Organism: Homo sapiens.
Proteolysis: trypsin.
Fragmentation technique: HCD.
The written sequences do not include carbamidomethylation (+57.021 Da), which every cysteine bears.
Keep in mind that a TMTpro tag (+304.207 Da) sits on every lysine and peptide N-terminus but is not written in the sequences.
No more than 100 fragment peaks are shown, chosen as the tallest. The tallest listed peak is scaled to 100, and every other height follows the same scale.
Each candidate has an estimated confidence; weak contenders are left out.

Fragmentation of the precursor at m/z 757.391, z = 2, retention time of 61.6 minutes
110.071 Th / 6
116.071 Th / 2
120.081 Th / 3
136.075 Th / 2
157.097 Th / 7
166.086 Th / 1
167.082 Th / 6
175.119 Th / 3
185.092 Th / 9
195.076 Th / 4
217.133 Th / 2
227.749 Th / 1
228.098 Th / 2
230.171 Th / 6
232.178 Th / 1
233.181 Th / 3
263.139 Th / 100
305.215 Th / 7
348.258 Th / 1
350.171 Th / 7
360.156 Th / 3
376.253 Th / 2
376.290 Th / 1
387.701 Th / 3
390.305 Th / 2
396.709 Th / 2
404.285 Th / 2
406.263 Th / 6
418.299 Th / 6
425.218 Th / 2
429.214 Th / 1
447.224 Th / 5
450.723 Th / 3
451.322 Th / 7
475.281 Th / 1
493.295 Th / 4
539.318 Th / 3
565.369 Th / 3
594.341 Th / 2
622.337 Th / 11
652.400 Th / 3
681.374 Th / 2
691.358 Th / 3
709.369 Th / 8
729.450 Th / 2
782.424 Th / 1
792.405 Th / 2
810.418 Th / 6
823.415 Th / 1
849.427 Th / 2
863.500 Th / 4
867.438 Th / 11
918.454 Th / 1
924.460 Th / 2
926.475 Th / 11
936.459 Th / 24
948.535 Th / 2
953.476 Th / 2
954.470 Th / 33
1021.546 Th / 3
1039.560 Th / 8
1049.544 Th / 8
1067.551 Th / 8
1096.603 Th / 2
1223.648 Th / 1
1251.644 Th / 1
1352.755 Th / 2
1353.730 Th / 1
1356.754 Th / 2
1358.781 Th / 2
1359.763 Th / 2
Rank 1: TSESTGSLPSPF, 99%
Mods: only the fixed ones | Formula: C60[13C]7H105N13[15N]2O24 | Matched intensity: 75% | Bond coverage: 11 of 11 | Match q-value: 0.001 | Source protein: Proteasome assembly chaperone 1 (PSMG1, O95456) | Protein positions: 177-188 | Species: Homo sapiens | Specificity: one end was not made by the enzyme | Order not fixed by the main ion series: none
Peaks accounted for:
- y1, 166.086
- y2, 263.139
- y3, 350.171
- y4, 447.224
- b1, 406.263
- b2, 493.295
- b3, 622.337
- b4, 709.369
- b5, 810.418
- b6, 867.438
- b7, 954.470
- b8, 1067.551
- b10, 1251.644
- y4-H2O, 429.214
- b2-H2O, 475.281
- b4-H2O, 691.358
- b5-H2O, 792.405
- b6-H2O, 849.427
- b7-H2O, 936.459
- b8-H2O, 1049.544
- a3, 594.341
- a4, 681.374
- a5, 782.424
- a7, 926.475
- a8, 1039.560
- a10, 1223.648
- internal PS-CO, 157.097
- internal PS-H2O, 167.082
- internal PS, 185.092
- immonium F, 120.081
- intact tag, 305.215